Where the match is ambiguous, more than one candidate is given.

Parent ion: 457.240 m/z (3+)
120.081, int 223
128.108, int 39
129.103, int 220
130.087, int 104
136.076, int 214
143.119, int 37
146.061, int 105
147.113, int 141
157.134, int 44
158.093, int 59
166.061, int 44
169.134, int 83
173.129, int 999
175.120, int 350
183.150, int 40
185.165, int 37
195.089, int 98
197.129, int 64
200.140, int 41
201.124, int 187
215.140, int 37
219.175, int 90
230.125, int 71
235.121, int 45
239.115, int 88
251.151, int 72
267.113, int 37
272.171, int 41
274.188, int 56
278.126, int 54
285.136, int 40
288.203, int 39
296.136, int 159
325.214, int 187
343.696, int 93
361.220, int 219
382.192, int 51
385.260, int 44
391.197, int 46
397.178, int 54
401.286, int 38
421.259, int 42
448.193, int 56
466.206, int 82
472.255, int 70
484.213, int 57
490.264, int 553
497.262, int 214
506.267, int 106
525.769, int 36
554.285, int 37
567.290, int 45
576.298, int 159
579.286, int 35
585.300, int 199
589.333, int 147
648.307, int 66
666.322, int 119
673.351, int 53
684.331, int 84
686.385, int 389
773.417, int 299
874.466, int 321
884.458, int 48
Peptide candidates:
1) SLTGHTSPVESVR (prob. 99%)
Modified residues: none; Chemical formula: C57H96N18O21; Calculated monoisotopic mass: 1368.6997 Da; Protein: Katanin p80 WD40 repeat-containing subunit B1 (KATNB1, Q9BVA0); Position in protein: 58-70; Taxon: Homo sapiens; Neutral mass: 1368.698 Da
Labelled peaks: y1-NH3 = 158.093, PV-CO internal = 169.134, a2 = 173.129, y1 = 175.120, GH internal = 195.089, PV internal = 197.129, b2 = 201.124, LT internal = 215.140, HT internal = 239.115, y2 = 274.188, TGH-H2O internal = 278.126, TGH internal = 296.136, y6^2 = 343.696, y3 = 361.220, b8-H2O^2 = 382.192, b8^2 = 391.197, y4-H2O = 472.255, y4 = 490.264, y9-H2O^2 = 497.262, y9^2 = 506.267, y10-H2O^2 = 525.769, y11-H2O^2 = 576.298, b6-H2O = 579.286, y11^2 = 585.300, y5 = 589.333, b7-H2O = 666.322, b7 = 684.331, y6 = 686.385, y7 = 773.417, y8 = 874.466

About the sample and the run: Sample origin: Homo sapiens. Experimental condition: run type: fraction series; strain: HEK293; material: cells; dose: 250 µg peptide; fraction: 06. Peptide fragmentation: HCD.